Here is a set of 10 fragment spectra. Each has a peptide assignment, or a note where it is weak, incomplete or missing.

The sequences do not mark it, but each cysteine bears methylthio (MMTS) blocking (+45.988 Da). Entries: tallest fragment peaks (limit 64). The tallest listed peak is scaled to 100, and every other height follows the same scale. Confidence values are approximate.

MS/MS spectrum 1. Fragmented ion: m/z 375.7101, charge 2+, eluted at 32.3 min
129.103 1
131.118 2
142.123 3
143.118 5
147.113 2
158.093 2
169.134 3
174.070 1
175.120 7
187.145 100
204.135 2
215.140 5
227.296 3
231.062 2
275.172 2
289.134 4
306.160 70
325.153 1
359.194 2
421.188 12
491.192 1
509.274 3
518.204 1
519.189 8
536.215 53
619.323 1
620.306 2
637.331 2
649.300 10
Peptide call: IQSFAGK 0.90
Molecular formula: C34H55N9O10
Mass error: -2.1 ppm
Fragment matches:
y1-H2O: 129.103
y1: 147.113
y2: 204.135
y3: 275.172
y5: 509.274
y6-H2O: 619.323
y6-NH3: 620.306
y6: 637.331

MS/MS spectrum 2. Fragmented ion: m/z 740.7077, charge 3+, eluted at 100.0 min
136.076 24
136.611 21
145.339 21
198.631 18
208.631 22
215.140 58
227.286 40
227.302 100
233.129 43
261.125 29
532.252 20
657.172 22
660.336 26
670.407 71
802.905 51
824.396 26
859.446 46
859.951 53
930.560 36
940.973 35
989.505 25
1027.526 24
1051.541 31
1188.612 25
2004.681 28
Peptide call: LEPYITDTVHFINDSISQK 0.90
Molecular formula: C100H154N24O33
Mass error: -4.4 ppm
Species: Arabidopsis thaliana
Fragment matches:
imm(Y): 136.076
a2: 215.140
y6-NH3: 660.336
y14++: 802.905
y15++: 859.446
y15++ 13C: 859.951
y16++: 940.973
y17++: 989.505
y9: 1051.541
y10: 1188.612

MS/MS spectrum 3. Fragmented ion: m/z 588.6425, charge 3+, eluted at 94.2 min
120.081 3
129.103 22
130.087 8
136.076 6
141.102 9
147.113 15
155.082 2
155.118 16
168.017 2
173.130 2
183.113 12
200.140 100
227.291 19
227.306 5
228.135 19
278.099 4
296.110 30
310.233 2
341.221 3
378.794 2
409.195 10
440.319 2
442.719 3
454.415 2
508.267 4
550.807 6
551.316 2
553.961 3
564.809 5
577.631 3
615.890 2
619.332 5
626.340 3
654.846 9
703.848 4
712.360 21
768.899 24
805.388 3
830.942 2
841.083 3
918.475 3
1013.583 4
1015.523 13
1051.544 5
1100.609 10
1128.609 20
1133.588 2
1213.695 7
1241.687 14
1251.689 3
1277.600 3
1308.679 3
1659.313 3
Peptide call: no confident match

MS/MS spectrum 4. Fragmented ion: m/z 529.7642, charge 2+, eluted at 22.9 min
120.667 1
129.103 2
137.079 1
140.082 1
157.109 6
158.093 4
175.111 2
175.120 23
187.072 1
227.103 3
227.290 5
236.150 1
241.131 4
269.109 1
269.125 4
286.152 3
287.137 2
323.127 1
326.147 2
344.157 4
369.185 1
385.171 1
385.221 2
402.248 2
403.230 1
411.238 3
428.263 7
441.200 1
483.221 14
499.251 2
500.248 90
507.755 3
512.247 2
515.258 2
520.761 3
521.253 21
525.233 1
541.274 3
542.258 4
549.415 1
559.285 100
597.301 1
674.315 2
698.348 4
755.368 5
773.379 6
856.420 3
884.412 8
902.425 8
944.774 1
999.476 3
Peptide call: no confident match

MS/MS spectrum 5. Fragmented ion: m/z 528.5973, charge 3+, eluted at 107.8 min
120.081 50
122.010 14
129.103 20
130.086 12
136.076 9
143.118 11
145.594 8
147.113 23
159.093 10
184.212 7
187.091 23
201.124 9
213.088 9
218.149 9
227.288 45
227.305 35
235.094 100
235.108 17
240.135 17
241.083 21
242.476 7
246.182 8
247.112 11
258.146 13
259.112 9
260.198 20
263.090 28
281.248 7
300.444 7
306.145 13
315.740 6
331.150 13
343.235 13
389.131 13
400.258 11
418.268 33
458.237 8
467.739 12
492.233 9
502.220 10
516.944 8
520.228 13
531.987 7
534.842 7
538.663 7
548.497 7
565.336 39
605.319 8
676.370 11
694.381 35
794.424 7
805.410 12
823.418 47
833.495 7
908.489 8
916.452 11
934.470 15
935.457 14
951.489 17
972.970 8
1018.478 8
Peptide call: no peptide assigned

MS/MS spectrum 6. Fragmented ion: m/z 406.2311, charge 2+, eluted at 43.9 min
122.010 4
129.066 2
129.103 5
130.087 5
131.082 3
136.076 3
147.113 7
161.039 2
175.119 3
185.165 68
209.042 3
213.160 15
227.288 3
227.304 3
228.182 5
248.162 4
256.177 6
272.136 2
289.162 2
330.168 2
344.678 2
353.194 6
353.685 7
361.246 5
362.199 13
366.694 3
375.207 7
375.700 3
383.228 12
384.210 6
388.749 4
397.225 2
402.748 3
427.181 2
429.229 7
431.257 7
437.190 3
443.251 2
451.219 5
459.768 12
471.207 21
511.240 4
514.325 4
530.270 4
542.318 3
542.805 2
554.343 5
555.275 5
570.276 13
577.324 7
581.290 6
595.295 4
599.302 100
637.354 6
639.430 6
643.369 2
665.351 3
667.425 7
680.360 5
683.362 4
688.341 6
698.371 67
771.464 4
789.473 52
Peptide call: LSSYLTK 0.50; else something else 0.50
Fragment matches:
y1-H2O: 129.103
y1-NH3: 130.087
imm(Y): 136.076
y1: 147.113
y2: 248.162
y3: 361.246
precursor-H2O++: 397.225
b4: 451.219
a6: 637.354
b6: 665.351
y6-H2O: 680.360
y6: 698.371

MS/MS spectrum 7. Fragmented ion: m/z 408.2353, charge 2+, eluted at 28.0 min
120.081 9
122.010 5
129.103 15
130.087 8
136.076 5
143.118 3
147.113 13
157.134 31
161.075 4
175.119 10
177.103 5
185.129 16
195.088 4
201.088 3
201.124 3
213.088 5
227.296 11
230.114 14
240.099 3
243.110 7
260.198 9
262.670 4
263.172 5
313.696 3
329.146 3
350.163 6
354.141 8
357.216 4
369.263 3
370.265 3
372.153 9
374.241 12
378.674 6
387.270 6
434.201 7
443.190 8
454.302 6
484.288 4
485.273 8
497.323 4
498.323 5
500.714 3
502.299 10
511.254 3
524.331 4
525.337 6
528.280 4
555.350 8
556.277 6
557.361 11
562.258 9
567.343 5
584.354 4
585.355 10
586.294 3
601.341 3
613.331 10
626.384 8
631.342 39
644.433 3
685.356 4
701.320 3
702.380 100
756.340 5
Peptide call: IAEQNLK 0.98
Molecular formula: C35H62N10O12
Mass error: +1.4 ppm
Fragment matches:
y1-H2O: 129.103
y1-NH3: 130.087
y1: 147.113
a2: 157.134
b2: 185.129
int(AE): 201.088
int(QN): 243.110
y2: 260.198
int(AEQ): 329.146
int(EQN-H2O): 354.141
y3-NH3: 357.216
int(EQN): 372.153
y3: 374.241
int(AEQN): 443.190
y4-H2O: 484.288
y4-NH3: 485.273
y4: 502.299
a5: 528.280
b5: 556.277
y5-H2O: 613.331
y5: 631.342
y6-NH3: 685.356
y6: 702.380

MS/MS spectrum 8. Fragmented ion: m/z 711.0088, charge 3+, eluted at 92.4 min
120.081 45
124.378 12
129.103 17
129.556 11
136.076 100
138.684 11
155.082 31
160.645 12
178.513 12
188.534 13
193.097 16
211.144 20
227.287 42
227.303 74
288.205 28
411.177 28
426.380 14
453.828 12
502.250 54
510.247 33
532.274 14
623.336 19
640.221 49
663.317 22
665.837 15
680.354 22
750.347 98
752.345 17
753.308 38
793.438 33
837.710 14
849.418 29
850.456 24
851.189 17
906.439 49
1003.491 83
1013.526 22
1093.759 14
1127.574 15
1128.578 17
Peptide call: none found

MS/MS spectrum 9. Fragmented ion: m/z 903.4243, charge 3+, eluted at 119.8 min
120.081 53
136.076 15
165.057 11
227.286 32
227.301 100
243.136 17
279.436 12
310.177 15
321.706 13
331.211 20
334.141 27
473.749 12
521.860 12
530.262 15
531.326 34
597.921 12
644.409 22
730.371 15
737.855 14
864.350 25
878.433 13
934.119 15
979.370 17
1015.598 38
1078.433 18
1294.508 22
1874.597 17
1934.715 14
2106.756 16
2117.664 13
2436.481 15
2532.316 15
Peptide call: EGFITVTPLGALSQTDVDCQNYYK 0.90
Molecular formula: C119H182N28O40S2
Mass error: +0.0 ppm
Fragment matches:
imm(F): 120.081
imm(Y): 136.076
y2: 310.177
b3: 334.141
b5-H2O: 530.262
b7-H2O: 730.371
y6: 864.350
y7: 979.370
y8: 1078.433
y10: 1294.508

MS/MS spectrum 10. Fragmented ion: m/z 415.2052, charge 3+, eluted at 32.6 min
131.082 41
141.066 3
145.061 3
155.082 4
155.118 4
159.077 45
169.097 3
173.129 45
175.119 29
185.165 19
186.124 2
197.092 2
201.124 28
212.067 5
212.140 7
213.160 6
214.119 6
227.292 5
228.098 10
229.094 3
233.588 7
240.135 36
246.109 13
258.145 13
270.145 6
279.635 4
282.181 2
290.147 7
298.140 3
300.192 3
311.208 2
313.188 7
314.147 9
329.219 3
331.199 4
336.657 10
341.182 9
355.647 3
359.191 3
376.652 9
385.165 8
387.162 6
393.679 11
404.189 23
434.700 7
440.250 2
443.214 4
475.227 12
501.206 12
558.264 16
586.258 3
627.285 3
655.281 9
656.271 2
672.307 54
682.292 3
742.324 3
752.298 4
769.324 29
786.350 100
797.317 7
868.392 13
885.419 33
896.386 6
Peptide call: none found

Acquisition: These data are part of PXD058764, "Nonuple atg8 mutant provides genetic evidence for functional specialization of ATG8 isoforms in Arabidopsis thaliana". Material from Arabidopsis thaliana was analysed. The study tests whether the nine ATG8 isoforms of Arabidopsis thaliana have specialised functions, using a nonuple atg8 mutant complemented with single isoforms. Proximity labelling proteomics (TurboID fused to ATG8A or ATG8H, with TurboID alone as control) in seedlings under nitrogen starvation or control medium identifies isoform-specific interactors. Conditions of this sample: strain: Col-0; material: seedlings, 7-day-old; extract: streptavidin pull-down of biotinylated proteins, on-bead trypsin digest. Peptides were generated by digestion with trypsin. The spectra come from Orbitrap Exploris 480, and fragmentation was by HCD.